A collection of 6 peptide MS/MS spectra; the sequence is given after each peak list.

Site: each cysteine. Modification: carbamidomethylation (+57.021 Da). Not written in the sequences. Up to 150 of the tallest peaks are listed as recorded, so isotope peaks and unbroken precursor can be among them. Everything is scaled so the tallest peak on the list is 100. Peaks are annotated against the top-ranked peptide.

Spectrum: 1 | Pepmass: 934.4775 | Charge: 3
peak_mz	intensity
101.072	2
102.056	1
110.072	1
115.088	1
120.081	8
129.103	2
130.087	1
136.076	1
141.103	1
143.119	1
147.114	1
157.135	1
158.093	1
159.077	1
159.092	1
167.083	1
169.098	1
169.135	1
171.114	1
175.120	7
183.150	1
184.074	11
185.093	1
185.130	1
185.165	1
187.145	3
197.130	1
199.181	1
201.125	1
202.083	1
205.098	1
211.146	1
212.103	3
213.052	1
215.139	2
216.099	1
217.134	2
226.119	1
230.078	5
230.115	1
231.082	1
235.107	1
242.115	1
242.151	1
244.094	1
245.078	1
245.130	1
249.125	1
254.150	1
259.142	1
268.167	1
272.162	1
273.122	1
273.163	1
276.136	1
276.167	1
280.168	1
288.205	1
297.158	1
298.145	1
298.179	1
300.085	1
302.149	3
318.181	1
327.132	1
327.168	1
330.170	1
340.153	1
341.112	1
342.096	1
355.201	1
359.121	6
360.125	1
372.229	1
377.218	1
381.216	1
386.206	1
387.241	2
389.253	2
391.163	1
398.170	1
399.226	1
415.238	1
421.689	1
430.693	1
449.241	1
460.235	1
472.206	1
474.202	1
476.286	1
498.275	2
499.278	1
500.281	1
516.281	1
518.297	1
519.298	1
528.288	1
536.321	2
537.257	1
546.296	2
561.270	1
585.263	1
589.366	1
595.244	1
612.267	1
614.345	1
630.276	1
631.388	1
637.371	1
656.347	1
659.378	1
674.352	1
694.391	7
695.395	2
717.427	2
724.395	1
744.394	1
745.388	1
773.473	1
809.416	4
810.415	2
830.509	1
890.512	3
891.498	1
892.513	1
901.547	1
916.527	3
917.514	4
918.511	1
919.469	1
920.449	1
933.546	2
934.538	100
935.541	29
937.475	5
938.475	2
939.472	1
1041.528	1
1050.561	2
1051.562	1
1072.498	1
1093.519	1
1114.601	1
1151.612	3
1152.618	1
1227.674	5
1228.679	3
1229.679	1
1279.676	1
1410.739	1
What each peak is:
ion	m/z
y1	175.120
y2	288.205
y3	389.253
y4	536.321
y5	637.371
y6	694.391
y7	809.416
y8	937.475
y9	1050.561
y10	1151.612
y11	1279.676
b2	230.078
b3	359.121
b4	472.206
b6	630.276
y1-NH3	158.093
y3-NH3	372.229
y8-H2O	919.469
y8-NH3	920.449
y8-H2O 2+	460.235
b2-NH3	213.052
b3-H2O	341.112
b3-NH3	342.096
b6-H2O	612.267
a2	202.083
internal-LGT-H2O	254.150
internal-LGT	272.162
internal-PFG	302.149
internal-FGL	318.181
internal-TID	330.170
internal-DFQ	391.163
internal-PFGL	415.238
internal-PFGLT	516.281
Q immonium	101.072
E immonium	102.056
F immonium	120.081
b2 iso1	231.082
internal-LGT iso1	273.163
b3 iso1	360.125
y6 iso1	695.395
y7 iso1	810.415
y8 iso1	938.475
y8 iso2	939.472
y9 iso1	1051.562
y10 iso1	1152.618
Proposed peptides:
1) NDELGTPFGLTIDFQTLQDGTFTLR selected as M+2 (highly likely)
Matched intensity: 26%
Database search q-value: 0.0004
Source protein: glycine--tRNA ligase (NCU00405, Q7RYQ5)

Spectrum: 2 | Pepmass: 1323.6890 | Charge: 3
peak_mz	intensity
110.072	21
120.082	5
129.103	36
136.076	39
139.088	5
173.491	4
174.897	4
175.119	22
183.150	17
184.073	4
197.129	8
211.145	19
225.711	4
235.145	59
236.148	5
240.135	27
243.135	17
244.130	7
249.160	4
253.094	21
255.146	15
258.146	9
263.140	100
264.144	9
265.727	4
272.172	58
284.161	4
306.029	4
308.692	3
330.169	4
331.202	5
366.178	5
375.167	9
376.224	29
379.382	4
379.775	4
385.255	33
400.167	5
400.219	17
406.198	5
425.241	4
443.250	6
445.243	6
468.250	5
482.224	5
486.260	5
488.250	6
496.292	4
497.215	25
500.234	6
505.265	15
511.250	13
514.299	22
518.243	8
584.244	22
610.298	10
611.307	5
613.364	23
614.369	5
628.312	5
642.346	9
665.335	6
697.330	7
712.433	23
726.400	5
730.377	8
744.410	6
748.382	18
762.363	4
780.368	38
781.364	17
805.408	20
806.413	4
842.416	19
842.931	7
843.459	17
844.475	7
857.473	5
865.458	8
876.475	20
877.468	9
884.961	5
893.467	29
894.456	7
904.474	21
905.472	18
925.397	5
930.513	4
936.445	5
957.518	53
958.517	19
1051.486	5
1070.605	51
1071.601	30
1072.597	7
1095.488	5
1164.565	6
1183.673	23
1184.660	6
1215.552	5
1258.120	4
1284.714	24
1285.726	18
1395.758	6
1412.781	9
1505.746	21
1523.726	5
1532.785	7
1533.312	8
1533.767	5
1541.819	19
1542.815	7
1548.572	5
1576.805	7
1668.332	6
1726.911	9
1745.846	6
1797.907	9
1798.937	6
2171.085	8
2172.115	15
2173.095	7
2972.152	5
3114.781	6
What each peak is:
ion	m/z
y1	175.119
y2	272.172
y3	385.255
y4	514.299
y5	613.364
y6	712.433
y7	843.459
y8	957.518
y9	1070.605
y10	1183.673
y11	1284.714
y12	1412.781
y13	1541.819
y16	1798.937
y19	2172.115
y27 2+	1532.785
y30 2+	1668.332
b2	263.140
b3	376.224
b4	505.265
b6	748.382
b7	805.408
b8	904.474
b15 2+	842.416
y2-NH3	255.146
y4-H2O	496.292
y12-NH3	1395.758
b6-H2O	730.377
b6-NH3 2+	366.178
a2	235.145
a8	876.475
internal-IP-CO	183.150
internal-VP	197.129
internal-IP	211.145
internal-EK-H2O	240.135
internal-IE	243.135
internal-KD	244.130
internal-HD	253.094
internal-EK	258.146
internal-PVS	284.161
internal-KDGV	400.219
internal-YIE	406.198
internal-PLYA	445.243
internal-PFHD	497.215
internal-PFHDI	610.298
internal-PVSPFH	665.335
H immonium	110.072
F immonium	120.082
Y immonium	136.076
a2 iso1	236.148
b2 iso1	264.144
internal-PFHDI iso1	611.307
y5 iso1	614.369
b7 iso1	806.413
b8 iso1	905.472
y8 iso1	958.517
y9 iso1	1071.601
y9 iso2	1072.597
y11 iso1	1285.726
y13 iso1	1542.815
Proposed peptides:
1) VYIEKDGVPVSPFHDIPLYAN[+0.9840]AEQTILNMVVEIPR selected as M+1 (highly likely)
Matched intensity: 70%
Source protein: Inorganic pyrophosphatase (ipp-1, Q6MVH7)

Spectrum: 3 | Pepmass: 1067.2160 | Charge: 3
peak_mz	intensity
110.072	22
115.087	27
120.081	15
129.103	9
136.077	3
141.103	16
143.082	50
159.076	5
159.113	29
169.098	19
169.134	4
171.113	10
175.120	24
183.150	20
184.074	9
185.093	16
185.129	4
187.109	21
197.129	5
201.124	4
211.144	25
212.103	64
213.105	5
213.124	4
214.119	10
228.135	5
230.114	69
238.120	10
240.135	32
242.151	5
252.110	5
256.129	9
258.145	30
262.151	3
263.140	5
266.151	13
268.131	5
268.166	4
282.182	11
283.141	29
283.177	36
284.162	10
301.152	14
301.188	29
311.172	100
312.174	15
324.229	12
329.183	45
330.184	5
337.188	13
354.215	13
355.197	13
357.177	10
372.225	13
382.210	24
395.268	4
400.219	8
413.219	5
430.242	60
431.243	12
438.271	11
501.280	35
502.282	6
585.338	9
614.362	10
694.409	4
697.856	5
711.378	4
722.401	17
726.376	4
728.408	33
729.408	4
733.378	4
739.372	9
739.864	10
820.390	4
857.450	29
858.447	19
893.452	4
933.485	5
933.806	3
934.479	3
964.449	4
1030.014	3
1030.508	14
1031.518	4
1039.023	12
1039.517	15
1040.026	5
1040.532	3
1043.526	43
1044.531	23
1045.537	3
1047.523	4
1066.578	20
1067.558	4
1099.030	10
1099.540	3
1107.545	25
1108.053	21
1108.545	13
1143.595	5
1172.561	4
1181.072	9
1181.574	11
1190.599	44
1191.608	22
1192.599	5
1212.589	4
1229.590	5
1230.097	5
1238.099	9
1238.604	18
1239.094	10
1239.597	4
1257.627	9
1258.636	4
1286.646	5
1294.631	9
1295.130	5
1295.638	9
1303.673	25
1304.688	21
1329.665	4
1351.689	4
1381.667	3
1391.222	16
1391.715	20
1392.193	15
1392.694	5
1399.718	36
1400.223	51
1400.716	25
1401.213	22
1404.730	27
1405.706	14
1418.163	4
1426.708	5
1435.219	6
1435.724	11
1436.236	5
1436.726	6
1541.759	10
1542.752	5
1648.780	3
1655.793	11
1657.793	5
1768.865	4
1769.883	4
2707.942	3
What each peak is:
ion	m/z
y1	175.120
y2	262.151
y4	430.242
y5	501.280
y6	614.362
y7	728.408
y8	857.450
y9	1043.526
y10	1190.599
y11	1303.673
y12	1404.730
y19 2+	1039.023
y20 2+	1107.545
y21 2+	1181.072
y22 2+	1238.099
y23 2+	1294.631
y25 2+	1399.718
y26 2+	1435.219
b2	143.082
b3	230.114
b4	329.183
b5	400.219
y4-NH3	413.219
y7-NH3	711.378
y11-NH3	1286.646
y19-H2O 2+	1030.014
y19-NH3 2+	1030.508
y20-NH3 2+	1099.030
y21-NH3 2+	1172.561
y22-NH3 2+	1229.590
y25-NH3 2+	1391.222
y26-NH3 2+	1426.708
b3-H2O	212.103
b4-H2O	311.172
b5-H2O	382.210
a2	115.087
a4	301.188
a5	372.225
internal-AP-CO	141.103
internal-AS	159.076
internal-SV-CO	159.113
internal-AP	169.098
internal-VA	171.113
internal-PL-CO	183.150
internal-LA	185.129
internal-SV	187.109
internal-PL	211.144
internal-LN	228.135
internal-PAS-H2O	238.120
internal-APA	240.135
internal-NH	252.110
internal-PAS	256.129
internal-ASV	258.145
internal-VAP	268.166
internal-APL	282.182
internal-PLL	324.229
internal-SVAP	355.197
internal-ENL	357.177
internal-APLL	395.268
internal-PLLN	438.271
internal-PLLNF	585.338
internal-PLLNFH	722.401
H immonium	110.072
F immonium	120.081
b3-H2O iso1	213.105
b4-H2O iso1	312.174
b4 iso1	330.184
y4 iso1	431.243
y5 iso1	502.282
y7 iso1	729.408
y8 iso1	858.447
y19 2+ iso1	1039.517
y19 2+ iso2	1040.026
y19 2+ iso3	1040.532
y9 iso1	1044.531
y9 iso2	1045.537
y20-NH3 2+ iso1	1099.540
y20 2+ iso1	1108.053
y20 2+ iso2	1108.545
y21 2+ iso1	1181.574
y10 iso1	1191.608
y22-NH3 2+ iso1	1230.097
y22 2+ iso1	1238.604
y23 2+ iso1	1295.130
y23 2+ iso2	1295.638
y25-NH3 2+ iso1	1391.715
y25 2+ iso1	1400.223
y25 2+ iso2	1400.716
y25 2+ iso3	1401.213
y26 2+ iso1	1435.724
y26 2+ iso2	1436.236
y26 2+ iso3	1436.726
Proposed peptides:
1) AASVAPLLNFHGGGHLNHTLFWENLAPASR selected as M+2 (almost certain)
Matched intensity: 79%
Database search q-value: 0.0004
Source protein: Superoxide dismutase (NCU09560, V5IKH7)

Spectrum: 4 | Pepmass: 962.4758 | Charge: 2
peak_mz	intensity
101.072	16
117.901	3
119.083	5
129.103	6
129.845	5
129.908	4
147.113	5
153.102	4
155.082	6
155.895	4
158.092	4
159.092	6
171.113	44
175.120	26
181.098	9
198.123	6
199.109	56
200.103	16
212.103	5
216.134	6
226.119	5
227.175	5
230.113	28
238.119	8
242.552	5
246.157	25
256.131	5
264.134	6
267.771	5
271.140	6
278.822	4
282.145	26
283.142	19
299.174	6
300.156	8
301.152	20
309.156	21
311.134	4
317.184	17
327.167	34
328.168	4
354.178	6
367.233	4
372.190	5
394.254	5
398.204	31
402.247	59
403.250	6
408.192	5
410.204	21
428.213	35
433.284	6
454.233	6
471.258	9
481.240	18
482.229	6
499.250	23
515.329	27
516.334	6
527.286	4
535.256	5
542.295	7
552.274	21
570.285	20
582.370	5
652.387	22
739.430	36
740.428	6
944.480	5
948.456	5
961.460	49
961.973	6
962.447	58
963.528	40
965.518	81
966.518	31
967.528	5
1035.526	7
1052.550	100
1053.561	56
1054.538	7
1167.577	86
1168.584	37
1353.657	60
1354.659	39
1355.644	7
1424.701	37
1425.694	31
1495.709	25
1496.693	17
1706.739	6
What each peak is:
ion	m/z
y1	175.120
y2	246.157
y4	402.247
y5	515.329
y6	652.387
y7	739.430
y9	965.518
y10	1052.550
y11	1167.577
y12	1353.657
y13	1424.701
y14	1495.709
b2	199.109
b3	300.156
b4	428.213
b5	499.250
b6	570.285
y1-NH3	158.092
y10-NH3	1035.526
b2-H2O	181.098
b3-H2O	282.145
b4-H2O	410.204
b5-H2O	481.240
b5-NH3	482.229
b6-H2O	552.274
a2	171.113
a5	471.258
a6	542.295
precursor 2+	961.973
internal-QA	200.103
internal-TQ-H2O	212.103
internal-TQ	230.113
internal-QAA	271.140
internal-TQA-H2O	283.142
internal-TQA	301.152
internal-PTQ-H2O	309.156
internal-PTQ	327.167
internal-TQAA	372.190
internal-PTQA	398.204
Q immonium	101.072
W immonium	159.092
internal-PTQ iso1	328.168
y4 iso1	403.250
y5 iso1	516.334
y7 iso1	740.428
y9 iso1	966.518
y9 iso2	967.528
y10 iso1	1053.561
y11 iso1	1168.584
y12 iso1	1354.659
y13 iso1	1425.694
Proposed peptides:
1) TPTQAAWDSPESHIGVAR selected as M+1 (almost certain)
Matched intensity: 79%
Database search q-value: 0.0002
Source protein: Cystathionine beta-synthase (NCU08216, Q7S3M7)

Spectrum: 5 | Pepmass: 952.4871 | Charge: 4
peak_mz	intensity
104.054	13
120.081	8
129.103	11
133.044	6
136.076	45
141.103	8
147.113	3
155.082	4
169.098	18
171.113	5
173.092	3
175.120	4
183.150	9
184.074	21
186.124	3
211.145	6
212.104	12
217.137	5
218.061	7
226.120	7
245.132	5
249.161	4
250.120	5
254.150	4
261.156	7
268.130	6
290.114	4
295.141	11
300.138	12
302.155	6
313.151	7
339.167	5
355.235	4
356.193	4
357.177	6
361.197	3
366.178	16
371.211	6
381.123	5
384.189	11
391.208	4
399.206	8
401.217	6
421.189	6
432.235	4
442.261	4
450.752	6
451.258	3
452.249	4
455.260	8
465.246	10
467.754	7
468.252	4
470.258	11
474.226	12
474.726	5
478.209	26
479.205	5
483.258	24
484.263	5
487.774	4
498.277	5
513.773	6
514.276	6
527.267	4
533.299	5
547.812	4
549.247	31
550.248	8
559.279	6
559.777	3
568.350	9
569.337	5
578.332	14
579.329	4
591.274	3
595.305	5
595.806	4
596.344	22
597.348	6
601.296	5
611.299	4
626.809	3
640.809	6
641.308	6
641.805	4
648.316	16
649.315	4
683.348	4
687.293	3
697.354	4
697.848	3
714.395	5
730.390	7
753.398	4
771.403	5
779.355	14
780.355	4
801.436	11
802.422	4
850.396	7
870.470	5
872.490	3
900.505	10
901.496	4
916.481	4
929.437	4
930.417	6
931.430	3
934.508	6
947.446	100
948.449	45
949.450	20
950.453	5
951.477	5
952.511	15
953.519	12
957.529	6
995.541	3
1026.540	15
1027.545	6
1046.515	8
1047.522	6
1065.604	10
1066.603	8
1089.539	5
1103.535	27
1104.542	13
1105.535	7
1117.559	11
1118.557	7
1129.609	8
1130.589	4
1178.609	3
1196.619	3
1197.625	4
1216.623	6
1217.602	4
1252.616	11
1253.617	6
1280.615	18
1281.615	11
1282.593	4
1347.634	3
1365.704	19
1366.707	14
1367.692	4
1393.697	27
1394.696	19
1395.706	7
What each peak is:
ion	m/z
y1	147.113
y2	261.156
y3	421.189
y4	478.209
y5	549.247
y6	648.316
y7	779.355
y8	850.396
y9	947.446
y9 2+	474.226
y10	1046.515
y11	1103.535
y12	1216.623
b3	391.208
b6	730.390
b7	801.436
b7 2+	401.217
b8	900.505
b8 2+	450.752
b9	957.529
b10	1117.559
b10 2+	559.279
b11	1280.615
b11 2+	640.809
b12	1393.697
b12 2+	697.354
y1-H2O	129.103
y9-NH3	930.417
y25-H2O 2+	1197.625
b4-H2O	470.258
a11	1252.616
a12	1365.704
internal-PA-CO	141.103
internal-PG	155.082
internal-PA	169.098
internal-AV	171.113
internal-TA	173.092
internal-PI-CO	183.150
internal-PI	211.145
internal-PGG	212.104
internal-LM-CO	217.137
internal-GC	218.061
internal-LM	245.132
internal-GVP	254.150
internal-PAM	300.138
internal-MLG	302.155
internal-PGGT	313.151
internal-EAVG	357.177
internal-GCY	381.123
internal-PGGTA	384.189
internal-VPAM	399.206
internal-PGGTAV	483.258
internal-PAMVAG	527.267
M immonium	104.054
F immonium	120.081
C(cam) immonium	133.044
Y immonium	136.076
b8 2+ iso1	451.258
y9 2+ iso1	474.726
internal-PGGTAV iso1	484.263
y5 iso1	550.248
b10 2+ iso1	559.777
b11 2+ iso1	641.308
b11 2+ iso2	641.805
y6 iso1	649.315
y7 iso1	780.355
y9 iso1	948.449
y9 iso2	949.450
y9 iso3	950.453
y10 iso1	1047.522
y11 iso1	1104.542
b10 iso1	1118.557
a11 iso1	1253.617
b11 iso1	1281.615
a12 iso1	1366.707
b12 iso1	1394.696
b12 iso2	1395.706
Proposed peptides:
1) FSRPIEAVGCYIPGGTAVLPSTALMLGVPAMVAGCNK selected as M+2 (almost certain)
Matched intensity: 67%
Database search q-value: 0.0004
Source protein: Histidine biosynthesis trifunctional protein (his-3, P07685)

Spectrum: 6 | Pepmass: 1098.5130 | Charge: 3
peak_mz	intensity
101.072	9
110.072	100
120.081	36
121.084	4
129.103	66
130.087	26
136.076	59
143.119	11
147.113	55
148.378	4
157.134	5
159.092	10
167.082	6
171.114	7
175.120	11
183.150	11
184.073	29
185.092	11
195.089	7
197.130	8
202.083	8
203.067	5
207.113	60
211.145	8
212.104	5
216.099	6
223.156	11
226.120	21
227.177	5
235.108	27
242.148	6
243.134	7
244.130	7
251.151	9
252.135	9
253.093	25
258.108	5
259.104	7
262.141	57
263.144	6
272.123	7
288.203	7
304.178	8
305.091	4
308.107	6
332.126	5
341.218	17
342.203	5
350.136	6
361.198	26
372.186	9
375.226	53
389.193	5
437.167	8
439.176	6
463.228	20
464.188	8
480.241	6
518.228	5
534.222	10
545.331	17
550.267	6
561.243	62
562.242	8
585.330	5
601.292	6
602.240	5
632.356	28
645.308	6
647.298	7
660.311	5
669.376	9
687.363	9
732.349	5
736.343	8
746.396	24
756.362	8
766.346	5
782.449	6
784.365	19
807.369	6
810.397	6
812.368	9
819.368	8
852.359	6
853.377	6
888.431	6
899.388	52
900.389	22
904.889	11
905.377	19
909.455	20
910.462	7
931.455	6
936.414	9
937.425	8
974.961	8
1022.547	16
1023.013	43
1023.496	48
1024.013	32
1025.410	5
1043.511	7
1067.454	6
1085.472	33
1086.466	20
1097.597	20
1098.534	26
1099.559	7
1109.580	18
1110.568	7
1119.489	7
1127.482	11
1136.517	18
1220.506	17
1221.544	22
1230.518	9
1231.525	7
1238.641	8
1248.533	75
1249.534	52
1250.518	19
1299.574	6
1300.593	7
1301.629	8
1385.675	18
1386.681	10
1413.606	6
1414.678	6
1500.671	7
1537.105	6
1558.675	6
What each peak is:
ion	m/z
y1	147.113
y2	262.141
y3	375.226
y5	545.331
y6	632.356
y7	746.396
y8	909.455
y9	1022.547
y10	1109.580
y11	1238.641
y12	1385.675
y19 2+	1023.013
b2	235.108
b3	350.136
b4	437.167
b5	534.222
b6	647.298
b7	784.365
b8	899.388
b9	1085.472
b10	1248.533
b16 2+	904.889
y1-H2O	129.103
y1-NH3	130.087
y2-H2O	244.130
y16-H2O 2+	888.431
b3-H2O	332.126
b7-H2O	766.346
b9-H2O	1067.454
b10-H2O	1230.518
a2	207.113
internal-GI-CO	143.119
internal-SP-H2O	167.082
internal-GI	171.114
internal-PL-CO	183.150
internal-NS-H2O	184.073
internal-SP	185.092
internal-GH	195.089
internal-NS	202.083
internal-DS	203.067
internal-PL	211.145
internal-LH-CO	223.156
internal-IL	227.177
internal-LH	251.151
internal-PPG	252.135
internal-HD	253.093
internal-NSG	259.104
internal-GDV	272.123
internal-ILD	342.203
internal-NSGI	372.186
internal-PPGH	389.193
internal-HDW	439.176
internal-PLHD	463.228
internal-PGHGD	464.188
internal-PPGHGD	561.243
internal-HDWY	602.240
internal-PLHDWY	812.368
H immonium	110.072
F immonium	120.081
Y immonium	136.076
W immonium	159.092
F immonium iso1	121.084
y2 iso1	263.144
internal-PPGHGD iso1	562.242
b8 iso1	900.389
y8 iso1	910.462
b9 iso1	1086.466
b10-H2O iso1	1231.525
b10 iso1	1249.534
y12 iso1	1386.681
Proposed peptides:
1) SFDSPLHDWYPPGHGDVFESLYNSGILDK selected as M+1 (almost certain)
Matched intensity: 70%
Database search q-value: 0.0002
Source protein: UTP--glucose-1-phosphate uridylyltransferase (NCU02797, Q7SEL5)

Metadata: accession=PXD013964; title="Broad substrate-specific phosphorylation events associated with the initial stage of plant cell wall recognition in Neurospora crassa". Species of origin: Neurospora crassa. Sample conditions: strain: FGSC 2489; genotype: wild type; medium: Vogel's salts, pre-grown on 2% sucrose; treatment: D-xylose; dose: 2 mM; time: 2 minute. Digestion was done with trypsin. Acquired on Q Exactive.